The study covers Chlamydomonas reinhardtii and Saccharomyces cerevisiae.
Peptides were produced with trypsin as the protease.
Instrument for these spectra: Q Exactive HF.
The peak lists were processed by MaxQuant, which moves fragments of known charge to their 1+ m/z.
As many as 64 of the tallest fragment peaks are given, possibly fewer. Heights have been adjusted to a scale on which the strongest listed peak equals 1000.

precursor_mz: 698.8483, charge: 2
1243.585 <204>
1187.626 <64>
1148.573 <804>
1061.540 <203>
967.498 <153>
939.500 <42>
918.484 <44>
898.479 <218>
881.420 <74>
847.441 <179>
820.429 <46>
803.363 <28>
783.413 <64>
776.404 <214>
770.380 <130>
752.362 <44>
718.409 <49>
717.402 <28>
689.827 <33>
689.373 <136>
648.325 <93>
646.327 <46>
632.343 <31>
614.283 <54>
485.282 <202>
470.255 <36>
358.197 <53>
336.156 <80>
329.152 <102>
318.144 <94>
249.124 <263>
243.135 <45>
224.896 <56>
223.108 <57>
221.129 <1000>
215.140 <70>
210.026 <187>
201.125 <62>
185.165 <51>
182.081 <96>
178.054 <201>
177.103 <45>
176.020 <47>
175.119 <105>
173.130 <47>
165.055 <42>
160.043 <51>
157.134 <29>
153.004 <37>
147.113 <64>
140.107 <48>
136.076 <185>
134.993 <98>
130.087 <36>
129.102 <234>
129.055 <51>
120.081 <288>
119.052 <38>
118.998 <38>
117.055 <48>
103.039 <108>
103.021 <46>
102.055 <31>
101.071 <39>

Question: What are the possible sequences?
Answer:
  TFSYKRPSTFY (prob. 0.99)

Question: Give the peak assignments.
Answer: immonium F 120.081 | immonium Y 136.076 | y1 182.081 | a2 221.129 | b2 249.124 | b3-H2O 318.144 | y2 329.152 | b3 336.156 | y5 614.283 | y10++ 648.325 | y6 770.380 | b6 783.413 | y7 898.479 | a8 939.500 | b8 967.498 | y8 1061.540 | y9 1148.573